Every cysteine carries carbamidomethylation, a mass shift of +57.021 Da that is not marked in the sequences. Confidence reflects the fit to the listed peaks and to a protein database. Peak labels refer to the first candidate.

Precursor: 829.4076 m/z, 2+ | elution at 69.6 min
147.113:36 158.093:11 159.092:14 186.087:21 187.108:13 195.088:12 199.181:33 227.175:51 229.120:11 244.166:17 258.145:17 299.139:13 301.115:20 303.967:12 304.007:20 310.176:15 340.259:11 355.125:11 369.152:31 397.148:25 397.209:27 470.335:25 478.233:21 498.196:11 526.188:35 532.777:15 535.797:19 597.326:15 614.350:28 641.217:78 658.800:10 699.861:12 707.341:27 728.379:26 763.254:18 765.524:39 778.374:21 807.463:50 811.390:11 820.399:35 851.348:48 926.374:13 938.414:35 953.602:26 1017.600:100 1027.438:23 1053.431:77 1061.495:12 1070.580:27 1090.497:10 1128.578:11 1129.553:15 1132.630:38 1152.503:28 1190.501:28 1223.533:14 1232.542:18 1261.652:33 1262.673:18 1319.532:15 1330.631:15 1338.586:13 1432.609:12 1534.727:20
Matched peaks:
147.113	y1
310.176	y2
369.152	a4
397.148	b4
397.209	y3
498.196	a5
526.188	b5
597.326	y5
641.217	b6
699.861	y12(2+)
728.379	y13(2+)
807.463	y7
820.399	precursor-H2O(2+)
851.348	b8
1017.600	y9
1061.495	b10
1132.630	y10
1330.631	b13-H2O
Match: SDGHEDPLPLSLSYK - confident
Chemical formula: C73H112N18O26; Monoisotopic mass: 1656.7995 Da; Error: +0.7 ppm; Matched intensity: 39%; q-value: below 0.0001; Organism: Bos taurus; Measured neutral mass: 1656.801 Da
Probable co-eluting peptide: NADMSEDMQQDAVDCATQAMEK, 3+, precursor 830.00. Ions: b2 186.087, b3 301.115, y4 478.233, y6 707.341, b7 763.254, y7 778.374, y8 938.414, y9 1053.431, y10 1152.503

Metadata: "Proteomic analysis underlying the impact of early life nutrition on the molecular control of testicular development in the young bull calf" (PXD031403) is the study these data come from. Sample source (organism): Bos taurus. Sample details: material: testes parenchyma. enzyme=trypsin. Instrument: Q Exactive (fragmentation by HCD).